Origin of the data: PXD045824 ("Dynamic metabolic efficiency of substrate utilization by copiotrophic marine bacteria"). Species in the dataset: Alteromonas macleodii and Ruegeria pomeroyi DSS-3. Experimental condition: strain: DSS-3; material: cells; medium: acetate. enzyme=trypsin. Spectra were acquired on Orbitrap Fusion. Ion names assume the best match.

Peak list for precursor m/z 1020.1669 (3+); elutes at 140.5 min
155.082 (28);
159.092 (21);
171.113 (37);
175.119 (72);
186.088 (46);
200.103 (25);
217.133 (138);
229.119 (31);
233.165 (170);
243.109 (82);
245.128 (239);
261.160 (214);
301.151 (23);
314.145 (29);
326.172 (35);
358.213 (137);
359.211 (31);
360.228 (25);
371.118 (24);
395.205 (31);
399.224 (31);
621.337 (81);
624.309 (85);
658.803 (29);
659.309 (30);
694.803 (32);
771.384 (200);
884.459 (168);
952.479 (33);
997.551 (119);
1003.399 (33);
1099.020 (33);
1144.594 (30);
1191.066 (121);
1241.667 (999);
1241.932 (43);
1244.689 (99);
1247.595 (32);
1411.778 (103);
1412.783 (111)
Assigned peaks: 175.119 y1 +R, 395.205 y3 +GY, 624.309 y5 +TQ, 771.384 y6 +F, 884.459 y7 +L, 997.551 y8 +L, 1241.667 y10 +PF, 621.337 y10^2, 1411.778 y12 +GI, 261.160 b2 +LF, 360.228 b3 +V, 233.165 a2, 171.113 internal GI, 186.088 internal NA, 200.103 internal AQ, 217.133 internal PF-28, 229.119 internal EV, 243.109 internal QN, 245.128 internal PF, 301.151 internal TAQ, 314.145 internal AQN, 358.213 internal IPF, 1412.783 y12 iso1
Peptide call: LFVGDSEVDAETAQNAGIPFLLFTQGYR (90%)
Modified residues: none
Molecular formula: C139H208N34O44
Intensity explained: 82%
Backbone bonds with an ion: 10 of 27
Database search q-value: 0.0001
Order taken from the database: L1-F2, G4-A16, G17-I18, P19-F20, T24-Q25, G26-Y27